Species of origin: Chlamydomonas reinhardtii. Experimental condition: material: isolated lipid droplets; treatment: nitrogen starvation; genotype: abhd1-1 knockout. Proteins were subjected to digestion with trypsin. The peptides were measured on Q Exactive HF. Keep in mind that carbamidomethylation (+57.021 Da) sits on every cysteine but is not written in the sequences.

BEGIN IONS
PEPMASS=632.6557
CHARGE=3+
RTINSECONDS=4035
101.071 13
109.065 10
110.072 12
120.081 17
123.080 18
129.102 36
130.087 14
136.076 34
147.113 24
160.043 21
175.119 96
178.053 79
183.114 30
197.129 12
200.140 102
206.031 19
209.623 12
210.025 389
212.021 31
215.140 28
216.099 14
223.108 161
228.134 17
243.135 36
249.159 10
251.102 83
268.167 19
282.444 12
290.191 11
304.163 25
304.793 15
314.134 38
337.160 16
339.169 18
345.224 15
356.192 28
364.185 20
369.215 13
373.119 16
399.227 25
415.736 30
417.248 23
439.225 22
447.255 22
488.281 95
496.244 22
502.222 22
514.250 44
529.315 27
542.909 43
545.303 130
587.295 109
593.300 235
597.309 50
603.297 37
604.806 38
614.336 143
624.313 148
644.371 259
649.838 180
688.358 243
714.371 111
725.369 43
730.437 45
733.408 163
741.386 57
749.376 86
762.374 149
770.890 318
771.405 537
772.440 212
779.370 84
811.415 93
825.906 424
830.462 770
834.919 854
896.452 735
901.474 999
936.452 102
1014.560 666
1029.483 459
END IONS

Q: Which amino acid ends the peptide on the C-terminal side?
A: Arginine [R].

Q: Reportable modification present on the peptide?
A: Nope.

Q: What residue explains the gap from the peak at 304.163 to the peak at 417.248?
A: The separation is 113.085, consistent with leucine or isoleucine (L/I) at residue mass 113.084.

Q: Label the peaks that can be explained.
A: 834.919 is y14++, 1029.483 is y9, 825.906 is y14-H2O++, 770.890 is y13++, 688.358 is y6, 593.300 is y10++, 649.838 is y11++, 762.374 is y13-NH3++, 200.140 is a2, 175.119 is y1, 488.281 is y4, 604.806 is b10++, 356.192 is b3, 304.163 is y2, 417.248 is y3, 339.169 is b3-NH3, 228.134 is b2, 101.071 is immonium Q

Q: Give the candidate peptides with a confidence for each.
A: NLQNQLRPEDAEALER
Conf.: 99%
Probable co-eluting peptide: SYIEQVQLER (2+, m/z 632.83): 251.102 is b2, 364.185 is b3, 545.303 is y4, 644.371 is y5, 901.474 is y7, 1014.560 is y8